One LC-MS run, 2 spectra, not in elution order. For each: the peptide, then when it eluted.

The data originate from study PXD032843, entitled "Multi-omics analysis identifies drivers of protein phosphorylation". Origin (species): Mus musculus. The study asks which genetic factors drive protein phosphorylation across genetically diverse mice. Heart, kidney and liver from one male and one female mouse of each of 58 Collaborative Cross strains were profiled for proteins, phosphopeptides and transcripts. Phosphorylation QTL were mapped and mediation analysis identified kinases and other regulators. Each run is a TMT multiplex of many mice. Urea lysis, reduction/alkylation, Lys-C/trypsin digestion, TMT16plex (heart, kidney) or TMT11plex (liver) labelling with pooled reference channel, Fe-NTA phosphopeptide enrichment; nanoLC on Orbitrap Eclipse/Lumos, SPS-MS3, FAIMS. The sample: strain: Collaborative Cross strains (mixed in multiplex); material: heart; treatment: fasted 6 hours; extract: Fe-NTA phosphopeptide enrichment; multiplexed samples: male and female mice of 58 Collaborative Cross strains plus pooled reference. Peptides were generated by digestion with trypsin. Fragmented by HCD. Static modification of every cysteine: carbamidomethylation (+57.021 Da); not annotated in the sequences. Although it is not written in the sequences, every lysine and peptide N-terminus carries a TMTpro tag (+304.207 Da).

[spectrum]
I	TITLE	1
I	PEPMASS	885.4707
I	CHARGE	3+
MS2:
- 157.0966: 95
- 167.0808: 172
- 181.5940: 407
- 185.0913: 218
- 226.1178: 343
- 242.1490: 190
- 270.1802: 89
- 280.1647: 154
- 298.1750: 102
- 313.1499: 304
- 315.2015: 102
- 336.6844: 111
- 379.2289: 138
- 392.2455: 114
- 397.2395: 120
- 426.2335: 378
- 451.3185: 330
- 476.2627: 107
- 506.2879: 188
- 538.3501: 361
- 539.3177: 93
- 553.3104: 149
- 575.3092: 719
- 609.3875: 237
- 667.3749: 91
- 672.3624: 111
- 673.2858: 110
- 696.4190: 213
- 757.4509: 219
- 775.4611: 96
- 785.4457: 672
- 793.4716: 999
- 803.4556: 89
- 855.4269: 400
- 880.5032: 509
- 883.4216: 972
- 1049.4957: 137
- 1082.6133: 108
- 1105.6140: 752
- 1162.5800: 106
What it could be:
  SNS[+79.9663]PLPSIQLQPQSPSASK	0.99
Labelled peaks: int PS-CO = 157.0966, int PS-H2O = 167.0808, int PS = 185.0913, int QP = 226.1178, int IQ = 242.1490, int LPS-H2O = 280.1647, int LPS = 298.1750, int PQS = 313.1499, b1 = 392.2455, y5++ = 397.2395, int PSIQ = 426.2335, y1 = 451.3185, b2 = 506.2879, y2 = 538.3501, int PSIQL = 539.3177, y8++ = 553.3104, b3-H3PO4 = 575.3092, y3 = 609.3875, int PSIQLQ = 667.3749, b4-H3PO4 = 672.3624, b3 = 673.2858, y4 = 696.4190, y5-H2O = 775.4611, b5-H3PO4 = 785.4457, y5 = 793.4716, a5 = 855.4269, y6 = 880.5032, b5 = 883.4216, b7-H2O = 1049.4957, b8-H3PO4 = 1082.6133, y8 = 1105.6140, b8-H2O = 1162.5800
Retention time: 83.4 min

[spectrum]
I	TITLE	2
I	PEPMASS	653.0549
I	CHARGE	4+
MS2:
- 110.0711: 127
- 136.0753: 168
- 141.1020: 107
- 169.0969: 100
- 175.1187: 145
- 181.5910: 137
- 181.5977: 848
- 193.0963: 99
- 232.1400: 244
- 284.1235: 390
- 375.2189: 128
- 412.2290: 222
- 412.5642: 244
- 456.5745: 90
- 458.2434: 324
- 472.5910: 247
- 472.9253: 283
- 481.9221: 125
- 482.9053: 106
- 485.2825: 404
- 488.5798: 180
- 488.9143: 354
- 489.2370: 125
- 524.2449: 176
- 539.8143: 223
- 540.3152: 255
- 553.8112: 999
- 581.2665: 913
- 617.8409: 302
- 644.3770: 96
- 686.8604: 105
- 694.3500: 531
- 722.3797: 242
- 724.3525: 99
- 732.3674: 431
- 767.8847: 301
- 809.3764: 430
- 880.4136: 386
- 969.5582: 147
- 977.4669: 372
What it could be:
  RPWPQHQCS[+79.9663]APADLGYEGR	0.99
Labelled peaks: H immonium = 110.0711, Y immonium = 136.0753, int AP-CO = 141.1020, int AP = 169.0969, y1 = 175.1187, y2 = 232.1400, int PAD = 284.1235, b7+++ = 412.2290, b7+++ isotope = 412.5642, b5++ = 485.2825, y9++ = 489.2370, y4 = 524.2449, b6++ = 553.8112, y5 = 581.2665, b7++ = 617.8409, y6 = 694.3500, b9-H3PO4++ = 732.3674, b10-H3PO4++ = 767.8847, y7 = 809.3764, y8 = 880.4136, b5 = 969.5582, y9 = 977.4669
Retention time: 44.2 min